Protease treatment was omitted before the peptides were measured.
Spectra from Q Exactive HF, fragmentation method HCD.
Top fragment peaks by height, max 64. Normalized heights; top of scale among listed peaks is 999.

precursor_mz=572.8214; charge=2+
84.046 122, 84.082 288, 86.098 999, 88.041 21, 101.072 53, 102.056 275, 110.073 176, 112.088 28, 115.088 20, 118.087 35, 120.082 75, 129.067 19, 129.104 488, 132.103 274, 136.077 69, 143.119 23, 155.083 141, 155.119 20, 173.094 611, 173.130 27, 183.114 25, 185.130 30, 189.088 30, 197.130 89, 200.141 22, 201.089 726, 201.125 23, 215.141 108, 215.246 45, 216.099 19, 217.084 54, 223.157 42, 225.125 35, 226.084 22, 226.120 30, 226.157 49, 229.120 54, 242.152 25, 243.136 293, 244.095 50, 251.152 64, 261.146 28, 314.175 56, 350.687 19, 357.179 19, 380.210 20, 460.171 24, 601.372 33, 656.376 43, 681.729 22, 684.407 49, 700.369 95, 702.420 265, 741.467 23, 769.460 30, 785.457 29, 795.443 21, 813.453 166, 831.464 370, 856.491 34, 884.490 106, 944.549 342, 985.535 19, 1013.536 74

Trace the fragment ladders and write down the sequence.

The uncharged mass of the precursor at m/z 572.8214 (2+) is 1143.628 Da.

From the C-terminus, the y series, with water plus one proton (19.018) as its origin:
y1 132.103: +113.085 = L/I
y2 261.146: +129.043 = E
y ion 601.372: +340.226 = a gap, not read here
y ion 702.420: +101.048 = T
y ion 831.464: +129.044 = E
y ion 944.549: +113.085 = L/I
Delta mass, final y ion to intact peptide (MH+): 200.09 = a gap consistent with A + E

Take a proton (1.007) as the start and read the b series from the N-terminus:
b2 201.089: +200.082 = a gap consistent with A + E, or C + P
b3 314.175: +113.086 = L/I
b ion 700.369: +386.194 = a gap, not read here
b ion 813.453: +113.084 = L/I
b ion 884.490: +71.037 = A
b ion 1013.536: +129.046 = E
Beyond the last b ion, up to the whole peptide (MH+, less water): 113.09 = L/I

Given the precursor mass, the b ion at 700.369 and the y ion at 601.372 break bonds that are 156.10 apart: R

Reading, N- to C-terminus: [gap 200.082]LETRLAEL (unresolved stretches are given as masses). L is written for L/I.

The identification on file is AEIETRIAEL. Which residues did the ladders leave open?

200.082 Da is AE, whose residues add up to 200.080.
Its calculated mass is 1143.614 Da, and the precursor gives 1143.628.

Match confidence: firm
Annotated peaks:
- 84.046: imm(E-H2O)
- 86.098: imm(L/I)
- 102.056: imm(E)
- 112.088: imm(R-NH3)
- 132.103: y1
- 173.094: a2
- 185.130: internal IA
- 201.089: b2
- 243.136: y2-H2O
- 261.146: y2
- 314.175: b3
- 350.687: b6^2
- 601.372: y5
- 684.407: y6-H2O
- 700.369: b6
- 702.420: y6
- 785.457: a7
- 795.443: b7-H2O
- 813.453: b7
- 831.464: y7
- 856.491: a8
- 884.490: b8
- 944.549: y8
- 985.535: a9
- 1013.536: b9